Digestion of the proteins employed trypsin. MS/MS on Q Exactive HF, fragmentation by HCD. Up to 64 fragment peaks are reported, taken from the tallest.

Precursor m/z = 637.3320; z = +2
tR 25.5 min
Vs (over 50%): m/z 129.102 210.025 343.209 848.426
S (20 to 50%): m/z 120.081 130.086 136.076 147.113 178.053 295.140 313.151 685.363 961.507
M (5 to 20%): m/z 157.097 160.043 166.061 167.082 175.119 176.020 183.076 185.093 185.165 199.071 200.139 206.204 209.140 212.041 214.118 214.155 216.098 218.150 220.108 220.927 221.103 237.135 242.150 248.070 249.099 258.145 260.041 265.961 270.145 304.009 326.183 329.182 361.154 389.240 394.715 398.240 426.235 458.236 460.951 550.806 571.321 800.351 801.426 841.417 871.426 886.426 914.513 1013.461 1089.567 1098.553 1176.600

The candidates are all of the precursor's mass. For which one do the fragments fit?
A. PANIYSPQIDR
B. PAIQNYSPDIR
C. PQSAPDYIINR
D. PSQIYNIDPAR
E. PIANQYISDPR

The answer is D.

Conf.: 99%
Peak assignments: 136.08 [Imm-Y], 157.10 [a2], 167.08 [b2-H2O], 175.12 [y1], 185.09 [b2], 214.16 [int QI-CO], 216.10 [int SQ], 242.15 [int QI], 295.14 [b3-H2O], 313.15 [b3], 326.18 [y3-NH3], 329.18 [int SQI], 343.21 [y3], 398.24 [a4], 426.24 [b4], 458.24 [y4], 571.32 [y5], 685.36 [y6], 848.43 [y7], 961.51 [y8], 1089.57 [y9], 1176.60 [y10]